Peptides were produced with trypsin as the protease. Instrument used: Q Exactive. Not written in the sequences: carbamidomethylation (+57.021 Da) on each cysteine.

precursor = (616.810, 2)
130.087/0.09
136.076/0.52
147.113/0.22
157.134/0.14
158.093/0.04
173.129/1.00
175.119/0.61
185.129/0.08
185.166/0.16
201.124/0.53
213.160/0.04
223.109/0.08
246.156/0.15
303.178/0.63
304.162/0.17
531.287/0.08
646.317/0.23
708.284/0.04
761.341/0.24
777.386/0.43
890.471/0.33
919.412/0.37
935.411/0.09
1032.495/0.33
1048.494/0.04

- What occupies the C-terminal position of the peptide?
  R (arginine).

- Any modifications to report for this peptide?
  Yes, modified as follows: deamidation on N6.

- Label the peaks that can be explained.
  175.12 (y1), 303.18 (y2), 531.29 (y4), 646.32 (y5), 761.34 (y6), 919.41 (y8), 1032.50 (y9), 201.12 (b2), 158.09 (y1-NH3), 173.13 (a2), 185.17 (internal-VL-CO), 213.16 (internal-VL)

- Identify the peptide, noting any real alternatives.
  TVLGTN(+0.98)DIDQR
P(correct): 0.99